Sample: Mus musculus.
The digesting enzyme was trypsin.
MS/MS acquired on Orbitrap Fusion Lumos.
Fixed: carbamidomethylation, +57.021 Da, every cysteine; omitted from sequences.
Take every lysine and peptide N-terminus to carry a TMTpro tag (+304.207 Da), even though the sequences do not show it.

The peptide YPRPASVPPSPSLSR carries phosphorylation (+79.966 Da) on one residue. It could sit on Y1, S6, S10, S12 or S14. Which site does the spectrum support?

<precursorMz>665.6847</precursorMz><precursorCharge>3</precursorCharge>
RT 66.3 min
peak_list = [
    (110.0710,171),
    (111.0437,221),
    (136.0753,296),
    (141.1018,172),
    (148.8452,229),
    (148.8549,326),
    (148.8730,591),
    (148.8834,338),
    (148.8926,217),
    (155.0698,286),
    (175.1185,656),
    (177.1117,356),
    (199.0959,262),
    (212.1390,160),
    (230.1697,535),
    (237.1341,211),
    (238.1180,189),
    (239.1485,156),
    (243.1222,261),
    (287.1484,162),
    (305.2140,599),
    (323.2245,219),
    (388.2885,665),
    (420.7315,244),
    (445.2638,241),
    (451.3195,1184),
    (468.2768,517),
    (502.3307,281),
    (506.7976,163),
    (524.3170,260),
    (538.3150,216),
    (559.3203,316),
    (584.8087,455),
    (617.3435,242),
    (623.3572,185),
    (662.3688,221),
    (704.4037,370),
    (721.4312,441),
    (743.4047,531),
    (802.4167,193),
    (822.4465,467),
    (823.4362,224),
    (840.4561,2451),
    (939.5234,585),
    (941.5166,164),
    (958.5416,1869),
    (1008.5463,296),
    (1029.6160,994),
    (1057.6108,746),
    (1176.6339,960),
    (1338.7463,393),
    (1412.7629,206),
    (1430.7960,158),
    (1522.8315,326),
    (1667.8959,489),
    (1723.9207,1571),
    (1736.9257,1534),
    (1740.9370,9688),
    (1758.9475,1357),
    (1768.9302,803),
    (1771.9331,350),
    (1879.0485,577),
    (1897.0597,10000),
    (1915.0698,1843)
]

The modification resides on S6; written in full, YPRPAS[Phospho]VPPSPSLSR. y7 at 743.4047, y8 at 840.4561 and y9 at 939.5234 can be matched with the modification on S6, but not with it on S10. The evidence from b5 2+ at 445.2638, b1 at 468.2768 and b3 at 721.4312 fits S6 and not Y1. Modification at S6 explains y7 at 743.4047, y8 at 840.4561 and y9 at 939.5234; modification at S12 does not.

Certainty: 99%
Peak identities: 175.1185 = y1, 559.3203 = y5, 743.4047 = y7, 840.4561 = y8, 420.7315 = y8 2+, 939.5234 = y9, 468.2768 = b1, 721.4312 = b3, 445.2638 = b5 2+, 822.4465 = y8-H2O, 823.4362 = y8-NH3, 1008.5463 = y10-H3PO4, 1176.6339 = y12-H3PO4, 704.4037 = b3-NH3, 958.5416 = b6-H3PO4, 1057.6108 = b7-H3PO4, 1338.7463 = b10-H3PO4, 1522.8315 = b12-H3PO4, 136.0753 = imm. Y, 305.2140 = tag ion